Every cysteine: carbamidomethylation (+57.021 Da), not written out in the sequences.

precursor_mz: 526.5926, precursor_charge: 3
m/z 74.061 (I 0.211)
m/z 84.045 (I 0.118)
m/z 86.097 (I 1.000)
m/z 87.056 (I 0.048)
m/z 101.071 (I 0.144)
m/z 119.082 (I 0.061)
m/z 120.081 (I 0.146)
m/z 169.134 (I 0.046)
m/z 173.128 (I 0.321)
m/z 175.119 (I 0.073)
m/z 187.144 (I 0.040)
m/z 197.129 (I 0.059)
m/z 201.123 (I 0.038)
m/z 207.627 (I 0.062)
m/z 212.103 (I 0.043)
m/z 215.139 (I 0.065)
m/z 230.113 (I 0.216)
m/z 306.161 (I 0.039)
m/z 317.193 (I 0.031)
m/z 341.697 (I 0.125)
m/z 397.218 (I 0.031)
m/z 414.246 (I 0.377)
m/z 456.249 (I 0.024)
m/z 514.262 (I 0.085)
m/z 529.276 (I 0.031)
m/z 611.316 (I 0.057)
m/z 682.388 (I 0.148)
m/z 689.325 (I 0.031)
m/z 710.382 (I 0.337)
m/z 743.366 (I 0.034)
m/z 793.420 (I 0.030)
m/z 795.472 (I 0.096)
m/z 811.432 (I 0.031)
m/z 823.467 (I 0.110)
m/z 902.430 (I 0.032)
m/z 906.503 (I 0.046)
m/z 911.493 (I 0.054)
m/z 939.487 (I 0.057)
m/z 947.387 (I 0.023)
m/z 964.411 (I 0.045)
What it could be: {"SISRQESNFDPAAR": 0.85, "another sequence or form": 0.15}
Mods: none; Calculated monoisotopic mass: 1576.7594 Da; Precursor error: -2.2 ppm; Explained intensity: 54%; Protein: Soluble lytic murein transglycosylase SdpA (sdpA, A0A0H3C7P1); Position in protein: 534-547; Protein's organism: Caulobacter vibrioides; Cleavage: one end was not made by the enzyme; Stretches of unproven order: S1-I2, S3-N8
Peaks accounted for:
- y1+, 175.119
- y3+, 317.193
- y4+, 414.246
- y4++, 207.627
- y5+, 529.276
- y12++, 689.325
- b2+, 201.123
- b8+, 902.430
- y4-NH3+, 397.218
- a2+, 173.128
- imm(E-H2O), 84.045
- imm(L/I), 86.097
- imm(N), 87.056
- imm(Q), 101.071
- imm(F), 120.081

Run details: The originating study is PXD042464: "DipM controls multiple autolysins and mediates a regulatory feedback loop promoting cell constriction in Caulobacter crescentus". The sample originates from Caulobacter vibrioides. The sample: strain: NA1000 derivative; material: cells; extract: anti-FLAG co-immunoprecipitation after formaldehyde crosslinking. Digestion of the proteins employed trypsin. Acquisition: HCD on Q Exactive Plus.